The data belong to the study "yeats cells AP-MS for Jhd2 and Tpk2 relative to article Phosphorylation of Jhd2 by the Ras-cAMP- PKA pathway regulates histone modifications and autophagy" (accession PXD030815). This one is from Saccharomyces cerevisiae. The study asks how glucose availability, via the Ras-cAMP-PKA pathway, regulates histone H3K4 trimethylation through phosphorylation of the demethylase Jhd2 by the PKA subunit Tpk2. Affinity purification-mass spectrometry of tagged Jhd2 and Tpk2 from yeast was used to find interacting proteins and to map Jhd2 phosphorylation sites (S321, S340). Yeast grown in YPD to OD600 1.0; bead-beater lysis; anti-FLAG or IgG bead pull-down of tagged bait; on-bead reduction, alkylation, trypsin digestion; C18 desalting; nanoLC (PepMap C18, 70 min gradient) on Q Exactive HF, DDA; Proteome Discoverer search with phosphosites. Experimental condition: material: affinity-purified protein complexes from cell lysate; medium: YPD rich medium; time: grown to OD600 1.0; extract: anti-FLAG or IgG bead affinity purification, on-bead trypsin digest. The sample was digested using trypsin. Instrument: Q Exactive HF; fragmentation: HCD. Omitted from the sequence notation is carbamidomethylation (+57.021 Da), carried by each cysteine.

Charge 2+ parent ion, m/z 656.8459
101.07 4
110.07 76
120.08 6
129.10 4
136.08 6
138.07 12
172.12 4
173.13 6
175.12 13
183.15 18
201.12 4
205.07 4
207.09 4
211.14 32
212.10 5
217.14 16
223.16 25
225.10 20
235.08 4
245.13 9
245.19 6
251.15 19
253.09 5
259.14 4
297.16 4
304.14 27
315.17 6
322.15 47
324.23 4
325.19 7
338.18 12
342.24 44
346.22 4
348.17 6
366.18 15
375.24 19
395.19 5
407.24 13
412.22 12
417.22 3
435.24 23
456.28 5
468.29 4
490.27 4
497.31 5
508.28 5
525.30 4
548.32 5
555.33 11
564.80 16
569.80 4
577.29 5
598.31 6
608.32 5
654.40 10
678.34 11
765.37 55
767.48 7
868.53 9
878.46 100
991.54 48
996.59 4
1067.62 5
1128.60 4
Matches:
1) PSHIISTSDVTR (99%)
Modified residues: none | Molecular formula: C55H93N17O20 | Theoretical neutral mass: 1311.6783 Da | Mass error: -0.8 ppm | Share of listed intensity explained: 65% | Precursor neutral mass: 1311.677 Da | Specificity: one end was not made by the enzyme
Ion assignments: y_1+ = 175.12; y_3+ = 375.24; y_5+ = 577.29; y_6+ = 678.34; y_7+ = 765.37; y_8+ = 878.46; y_9+ = 991.54; y_10+ = 1128.60; y_10++ = 564.80; y_11++ = 608.32; b_3+ = 322.15; b_4+ = 435.24; b_5+ = 548.32; b_8++ = 412.22; b_11++ = 569.80; y_2-NH3+ = 259.14; b_3-H2O+ = 304.14; b_4-H2O+ = 417.22; a_4+ = 407.24; int. IS-CO = 173.13; int. IS = 201.12; int. SH-H2O = 207.09; int. HI-CO = 223.16; int. SH = 225.10; int. HI = 251.15; int. SHI = 338.18; Imm-H = 110.07